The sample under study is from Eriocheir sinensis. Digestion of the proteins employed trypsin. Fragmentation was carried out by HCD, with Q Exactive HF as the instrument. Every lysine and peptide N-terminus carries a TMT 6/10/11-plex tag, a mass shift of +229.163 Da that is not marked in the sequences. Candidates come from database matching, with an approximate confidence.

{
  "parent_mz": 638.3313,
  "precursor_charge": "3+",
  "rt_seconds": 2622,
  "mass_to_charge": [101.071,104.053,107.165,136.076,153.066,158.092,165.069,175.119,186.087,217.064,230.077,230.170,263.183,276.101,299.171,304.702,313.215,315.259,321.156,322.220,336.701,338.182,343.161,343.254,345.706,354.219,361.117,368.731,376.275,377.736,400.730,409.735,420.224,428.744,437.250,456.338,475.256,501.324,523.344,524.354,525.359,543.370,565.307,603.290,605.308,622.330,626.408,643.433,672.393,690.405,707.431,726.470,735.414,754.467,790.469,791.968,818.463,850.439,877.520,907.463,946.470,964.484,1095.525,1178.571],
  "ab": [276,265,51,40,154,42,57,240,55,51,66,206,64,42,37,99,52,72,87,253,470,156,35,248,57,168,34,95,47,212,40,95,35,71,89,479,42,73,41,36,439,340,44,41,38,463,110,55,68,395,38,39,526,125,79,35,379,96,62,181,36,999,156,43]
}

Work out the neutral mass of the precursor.
1911.972 Da, which is the difference m/z − 1.00728 multiplied by 3.

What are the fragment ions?
101.071  Imm-Q
104.053  Imm-M
136.076  Imm-Y
158.092  y1-NH3
175.119  y1
186.087  int. GQ
230.077  int. GGD
230.170  cleaved tag
276.101  int. M[Oxidation]Q
299.171  int. LGQ
315.259  a1
321.156  y2-NH3
338.182  y2
343.161  int. GGDL
343.254  b1
361.117  int. MGGD
420.224  y3-NH3
437.250  y3
456.338  b2
525.359  b3-H2O
543.370  b3
565.307  y4
603.290  y11-H2O^2
605.308  y5-NH3
622.330  y5
626.408  b4-CH4SO
672.393  b4-H2O
690.405  b4
735.414  y6
754.467  b5-CH4SO
790.469  a5
818.463  b5
850.439  y7
907.463  y8
946.470  y9-H2O
964.484  y9
1095.525  y10
1178.571  b9

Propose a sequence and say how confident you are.
IISM[Oxidation]QMGGDLGQVYR
Certainty: confident, 99%